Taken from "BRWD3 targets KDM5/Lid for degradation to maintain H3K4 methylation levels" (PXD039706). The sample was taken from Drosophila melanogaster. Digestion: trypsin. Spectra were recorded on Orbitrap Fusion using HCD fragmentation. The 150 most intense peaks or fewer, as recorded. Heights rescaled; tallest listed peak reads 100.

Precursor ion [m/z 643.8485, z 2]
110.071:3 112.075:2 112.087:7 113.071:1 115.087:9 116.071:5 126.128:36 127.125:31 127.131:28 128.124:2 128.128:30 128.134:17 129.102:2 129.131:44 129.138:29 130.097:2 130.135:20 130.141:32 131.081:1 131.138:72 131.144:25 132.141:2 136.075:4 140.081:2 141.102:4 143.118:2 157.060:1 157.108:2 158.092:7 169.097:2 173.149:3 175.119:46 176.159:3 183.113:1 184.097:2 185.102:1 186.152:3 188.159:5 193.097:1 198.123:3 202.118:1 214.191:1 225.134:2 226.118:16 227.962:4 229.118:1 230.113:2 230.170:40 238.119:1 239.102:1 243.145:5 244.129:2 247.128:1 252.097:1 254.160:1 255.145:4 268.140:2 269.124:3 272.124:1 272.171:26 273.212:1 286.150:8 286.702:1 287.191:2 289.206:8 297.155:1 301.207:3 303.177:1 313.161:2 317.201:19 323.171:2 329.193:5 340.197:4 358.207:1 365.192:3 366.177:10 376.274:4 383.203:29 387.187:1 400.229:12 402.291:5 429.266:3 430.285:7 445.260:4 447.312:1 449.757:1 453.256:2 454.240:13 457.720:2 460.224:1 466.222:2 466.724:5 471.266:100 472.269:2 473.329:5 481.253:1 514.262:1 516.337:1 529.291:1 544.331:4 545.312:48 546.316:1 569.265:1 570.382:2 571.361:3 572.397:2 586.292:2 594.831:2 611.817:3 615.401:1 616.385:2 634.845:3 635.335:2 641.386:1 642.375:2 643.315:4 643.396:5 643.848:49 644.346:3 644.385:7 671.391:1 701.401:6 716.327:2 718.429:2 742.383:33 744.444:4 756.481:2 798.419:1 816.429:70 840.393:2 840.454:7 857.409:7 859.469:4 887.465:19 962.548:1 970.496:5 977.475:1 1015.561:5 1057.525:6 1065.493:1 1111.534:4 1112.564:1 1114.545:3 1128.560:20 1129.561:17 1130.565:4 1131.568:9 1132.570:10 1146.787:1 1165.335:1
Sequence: [TMT6plex]-SIDVGDAPQR - very strong
Mods: a TMT 6/10/11-plex tag on the N-terminus
Error: -0.4 ppm
Explained intensity: 75%
Bonds covered: 8 of 9
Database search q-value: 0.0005
Source protein: CHOp24, isoform A (CHOp24, Q9W4K0)
Protein positions: 113-122
Peptide ends: one end was not made by the enzyme
Residues the ladder does not order: V4-G5
Labelled peaks: 112.087 imm. R-NH3 | 126.128 reporter | 127.125 reporter | 127.131 reporter | 128.124 reporter | 128.128 reporter | 128.134 reporter | 129.131 reporter | 129.138 reporter | 130.135 reporter | 130.141 reporter | 131.138 reporter | 131.144 reporter | 132.141 reporter isotope | 141.102 internal-AP-CO | 157.108 y1-H2O | 158.092 y1-NH3 | 169.097 internal-AP | 175.119 y1 | 198.123 internal-PQ-CO | 226.118 internal-PQ | 229.118 internal-ID | 230.170 tag ion | 272.124 internal-DVG | 286.150 y2-NH3 | 289.206 a1 | 297.155 internal-APQ | 303.177 y2 | 317.201 b1 | 383.203 y3-NH3 | 400.229 y3 | 402.291 a2 | 430.285 b2 | 453.256 y4-H2O | 454.240 y4-NH3 | 471.266 y4 | 472.269 y4 isotope | 545.312 b3 | 546.316 b3 isotope | 569.265 y5-NH3 | 586.292 y5 | 634.845 p-H2O(2+) | 635.335 p-NH3(2+) | 643.848 p(2+) | 644.346 p(2+) isotope | 701.401 b5 | 742.383 y7 | 798.419 b6-H2O | 816.429 b6 | 857.409 y8 | 859.469 a7 | 887.465 b7 | 970.496 y9